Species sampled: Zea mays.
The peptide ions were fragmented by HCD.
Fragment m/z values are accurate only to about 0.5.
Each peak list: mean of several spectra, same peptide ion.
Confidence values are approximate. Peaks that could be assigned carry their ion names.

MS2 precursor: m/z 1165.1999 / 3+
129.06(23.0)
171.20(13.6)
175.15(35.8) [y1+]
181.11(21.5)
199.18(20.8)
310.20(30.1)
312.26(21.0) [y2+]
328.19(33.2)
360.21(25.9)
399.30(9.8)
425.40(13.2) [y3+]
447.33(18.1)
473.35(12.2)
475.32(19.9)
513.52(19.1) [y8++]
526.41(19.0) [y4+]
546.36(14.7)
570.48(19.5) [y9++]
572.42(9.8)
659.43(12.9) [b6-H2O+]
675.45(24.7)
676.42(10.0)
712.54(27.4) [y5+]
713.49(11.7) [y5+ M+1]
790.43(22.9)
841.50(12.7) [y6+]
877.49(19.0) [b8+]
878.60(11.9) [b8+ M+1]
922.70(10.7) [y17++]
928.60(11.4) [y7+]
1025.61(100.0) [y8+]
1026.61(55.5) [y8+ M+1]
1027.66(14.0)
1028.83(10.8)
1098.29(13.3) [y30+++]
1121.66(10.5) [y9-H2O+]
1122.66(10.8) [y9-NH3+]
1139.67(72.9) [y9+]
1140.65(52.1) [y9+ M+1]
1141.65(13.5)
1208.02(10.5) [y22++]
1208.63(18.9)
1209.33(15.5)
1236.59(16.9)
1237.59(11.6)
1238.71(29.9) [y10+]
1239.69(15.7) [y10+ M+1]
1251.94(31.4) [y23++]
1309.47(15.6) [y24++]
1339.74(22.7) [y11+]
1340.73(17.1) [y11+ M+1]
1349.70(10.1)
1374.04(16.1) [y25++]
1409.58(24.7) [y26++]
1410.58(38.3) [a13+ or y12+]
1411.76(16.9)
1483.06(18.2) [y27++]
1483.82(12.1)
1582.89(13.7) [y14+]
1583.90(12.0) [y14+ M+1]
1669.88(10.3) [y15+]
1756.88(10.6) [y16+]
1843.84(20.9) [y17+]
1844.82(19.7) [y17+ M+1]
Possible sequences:
  AMPTEFAEDSPFDLVSSSGDATVNPSEWTIHR (prob. 99%)
Formula: C152H225N39O54S | Calculated monoisotopic mass: 3492.5780 Da | Explained intensity: 66% | Bond coverage: 22 of 31